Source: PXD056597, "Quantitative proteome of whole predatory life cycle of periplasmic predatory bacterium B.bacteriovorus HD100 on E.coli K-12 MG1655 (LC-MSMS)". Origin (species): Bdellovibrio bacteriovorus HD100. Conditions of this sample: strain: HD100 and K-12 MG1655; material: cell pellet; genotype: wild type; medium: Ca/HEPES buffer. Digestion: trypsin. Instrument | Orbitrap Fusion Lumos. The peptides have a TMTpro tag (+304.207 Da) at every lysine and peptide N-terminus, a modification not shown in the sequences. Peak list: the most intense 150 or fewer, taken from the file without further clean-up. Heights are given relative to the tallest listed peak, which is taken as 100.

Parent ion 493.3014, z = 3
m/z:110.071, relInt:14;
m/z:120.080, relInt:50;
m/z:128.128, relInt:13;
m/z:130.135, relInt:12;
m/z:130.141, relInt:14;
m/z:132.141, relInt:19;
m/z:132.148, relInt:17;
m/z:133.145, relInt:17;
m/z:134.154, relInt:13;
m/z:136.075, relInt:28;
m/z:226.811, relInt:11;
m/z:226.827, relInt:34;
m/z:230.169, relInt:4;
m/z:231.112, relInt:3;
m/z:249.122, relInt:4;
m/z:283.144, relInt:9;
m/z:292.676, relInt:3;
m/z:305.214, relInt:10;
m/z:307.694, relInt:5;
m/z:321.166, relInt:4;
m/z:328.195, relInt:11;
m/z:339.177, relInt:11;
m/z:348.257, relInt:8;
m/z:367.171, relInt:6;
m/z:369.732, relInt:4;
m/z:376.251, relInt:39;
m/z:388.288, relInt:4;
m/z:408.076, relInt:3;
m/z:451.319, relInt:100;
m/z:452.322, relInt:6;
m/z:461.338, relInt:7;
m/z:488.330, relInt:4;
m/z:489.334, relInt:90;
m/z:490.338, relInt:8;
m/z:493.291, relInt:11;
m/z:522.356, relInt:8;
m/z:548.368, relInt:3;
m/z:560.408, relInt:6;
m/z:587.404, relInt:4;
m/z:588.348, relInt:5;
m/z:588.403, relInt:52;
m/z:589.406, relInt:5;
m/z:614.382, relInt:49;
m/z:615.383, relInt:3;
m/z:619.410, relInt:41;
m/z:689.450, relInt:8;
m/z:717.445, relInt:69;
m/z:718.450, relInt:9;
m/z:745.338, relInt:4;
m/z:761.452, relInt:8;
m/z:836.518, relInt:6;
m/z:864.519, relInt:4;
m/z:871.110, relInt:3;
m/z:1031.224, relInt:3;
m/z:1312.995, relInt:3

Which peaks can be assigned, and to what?
451.319 (y1 +K), 614.382 (y2 +Y), 307.694 (y2(2+)), 761.452 (y3 +F), 376.251 (b1 +A), 489.334 (b2 +L), 588.403 (b3 +V), 717.445 (b4 +E), 864.519 (b5 +F), 348.257 (a1), 461.338 (a2), 560.408 (a3), 689.450 (a4), 836.518 (a5), 120.080 (imm(F)), 136.075 (imm(Y)), 305.214 (cleaved tag), 128.128 (tag reporter), 130.135 (tag reporter), 130.141 (tag reporter), 132.141 (tag reporter), 132.148 (tag reporter), 133.145 (tag reporter), 134.154 (tag reporter), 452.322 (y1 M+1), 490.338 (b2 M+1), 589.406 (b3 M+1), 615.383 (y2 M+1), 718.450 (b4 M+1)

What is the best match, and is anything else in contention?
- ALVEFYK	98%

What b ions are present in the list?
b1, b2, b3, b4 and b5.

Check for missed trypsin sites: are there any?
No site was missed.

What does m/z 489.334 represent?
Ion: b2. m/z: 489.334. Corresponds to the first 2 residues (AL), charge 1+.